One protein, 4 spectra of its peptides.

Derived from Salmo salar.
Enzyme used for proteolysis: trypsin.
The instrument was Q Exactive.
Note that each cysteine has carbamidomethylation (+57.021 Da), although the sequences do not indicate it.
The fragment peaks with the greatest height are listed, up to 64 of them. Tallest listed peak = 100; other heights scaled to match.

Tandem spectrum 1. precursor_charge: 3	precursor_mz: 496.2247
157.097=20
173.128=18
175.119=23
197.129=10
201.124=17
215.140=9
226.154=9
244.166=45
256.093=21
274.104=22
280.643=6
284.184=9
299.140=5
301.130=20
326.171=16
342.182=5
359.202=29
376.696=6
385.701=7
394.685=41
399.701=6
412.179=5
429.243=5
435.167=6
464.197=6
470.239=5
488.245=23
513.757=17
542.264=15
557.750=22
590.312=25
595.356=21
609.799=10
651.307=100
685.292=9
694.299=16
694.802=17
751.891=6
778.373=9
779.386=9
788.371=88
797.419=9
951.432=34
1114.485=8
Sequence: VGSEYYHYESPR (prob. 99%)
Peak annotations: b2 (157.10); y1 (175.12); int. GSE-H2O (256.09); int. GSE (274.10); int. YH (301.13); y3-NH3 (342.18); y3 (359.20); y6++ (394.69); y4-H2O (470.24); y4 (488.25); y8++ (557.75); y5 (651.31); y11-H2O++ (685.29); y11++ (694.30); y11++ isotope (694.80); y6 (788.37); y7 (951.43); y8 (1114.49)

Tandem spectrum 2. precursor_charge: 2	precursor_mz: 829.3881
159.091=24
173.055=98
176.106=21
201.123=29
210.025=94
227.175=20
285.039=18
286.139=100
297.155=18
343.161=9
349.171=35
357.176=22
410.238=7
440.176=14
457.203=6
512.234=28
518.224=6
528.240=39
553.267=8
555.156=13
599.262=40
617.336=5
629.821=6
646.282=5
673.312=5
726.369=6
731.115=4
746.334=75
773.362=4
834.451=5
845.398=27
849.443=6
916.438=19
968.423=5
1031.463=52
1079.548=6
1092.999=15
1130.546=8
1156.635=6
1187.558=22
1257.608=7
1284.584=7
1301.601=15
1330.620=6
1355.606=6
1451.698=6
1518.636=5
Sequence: (+43.01)-ELANGVDAVFSYSDK (prob. 90%)
Peak annotations: b1 (173.06); b2 (286.14); int. GVDA (343.16); y3 (349.17); b3 (357.18); y4 (512.23); b5 (528.24); y5 (599.26); y6 (746.33); y7 (845.40); y8 (916.44); y9 (1031.46); y11 (1187.56); y12 (1301.60); y13-NH3 (1355.61)

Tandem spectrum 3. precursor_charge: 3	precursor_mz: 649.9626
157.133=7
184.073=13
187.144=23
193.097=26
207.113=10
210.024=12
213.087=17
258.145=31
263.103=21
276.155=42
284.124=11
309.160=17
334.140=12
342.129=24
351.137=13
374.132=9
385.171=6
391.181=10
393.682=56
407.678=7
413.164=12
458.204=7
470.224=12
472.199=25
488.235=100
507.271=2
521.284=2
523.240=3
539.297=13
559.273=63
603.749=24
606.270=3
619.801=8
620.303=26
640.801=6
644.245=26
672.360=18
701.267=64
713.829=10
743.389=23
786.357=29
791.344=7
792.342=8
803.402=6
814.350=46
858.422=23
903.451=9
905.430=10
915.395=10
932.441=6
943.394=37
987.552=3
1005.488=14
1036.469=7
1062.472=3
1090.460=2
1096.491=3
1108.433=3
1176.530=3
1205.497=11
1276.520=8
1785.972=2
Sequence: PDRCDGIEFDAIAPDEK (prob. 99%)
Peak annotations: b2 (213.09); y2-H2O (258.15); int. FD (263.10); y2 (276.16); int. APD (284.12); int. FDA (334.14); b6-H2O++ (342.13); b6++ (351.14); y3 (391.18); b7++ (407.68); int. APDE (413.16); y4-H2O (470.22); b8++ (472.20); y4 (488.24); y5 (559.27); b5 (644.25); y6 (672.36); b6 (701.27); y7 (743.39); a7 (786.36); b7 (814.35); y8 (858.42); a8 (915.40); b8 (943.39); y9 (1005.49); a9 (1062.47); b9 (1090.46); b10 (1205.50); b11 (1276.52)

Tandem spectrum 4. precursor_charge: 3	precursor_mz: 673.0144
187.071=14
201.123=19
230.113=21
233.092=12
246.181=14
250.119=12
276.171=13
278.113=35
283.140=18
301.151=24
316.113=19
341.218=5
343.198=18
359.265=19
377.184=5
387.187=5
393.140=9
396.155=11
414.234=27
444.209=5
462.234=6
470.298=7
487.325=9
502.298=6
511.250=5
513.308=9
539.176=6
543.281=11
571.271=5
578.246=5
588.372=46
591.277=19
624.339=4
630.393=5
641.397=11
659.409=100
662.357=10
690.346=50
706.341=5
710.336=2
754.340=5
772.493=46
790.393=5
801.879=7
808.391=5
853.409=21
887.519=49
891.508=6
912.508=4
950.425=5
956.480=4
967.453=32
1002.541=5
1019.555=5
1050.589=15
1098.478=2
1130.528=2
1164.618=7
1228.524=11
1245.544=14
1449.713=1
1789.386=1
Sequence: FKGEEVYNYDIATQLVK (prob. 99%)
Peak annotations: int. GE (187.07); int. TQ (230.11); y2 (246.18); int. YN-CO (250.12); b2 (276.17); int. YN (278.11); int. ATQ-H2O (283.14); int. ATQ (301.15); int. GEE (316.11); int. QLV (341.22); int. TQL (343.20); y3 (359.27); int. VYN (377.18); int. NYD (393.14); int. IATQ (414.23); int. KGEE (444.21); b4 (462.23); y4-NH3 (470.30); y4 (487.33); y5 (588.37); b5 (591.28); y6-H2O (641.40); y6 (659.41); b6 (690.35); y7 (772.49); b7 (853.41); y8 (887.52); b8-NH3 (950.43); b8 (967.45); y9 (1050.59); y10 (1164.62); b10-NH3 (1228.52); b10 (1245.54)

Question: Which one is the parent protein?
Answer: Hemopexin (hpxb, A0A1S3MVQ2).

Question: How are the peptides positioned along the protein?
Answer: PDRCDGIEFDAIAPDEK (45-61), FKGEEVYNYDIATQLVK (171-187), ELANGVDAVFSYSDK (297-311), VGSEYYHYESPR (406-417).

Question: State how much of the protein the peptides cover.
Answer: They cover 61 of 440 residues (14%).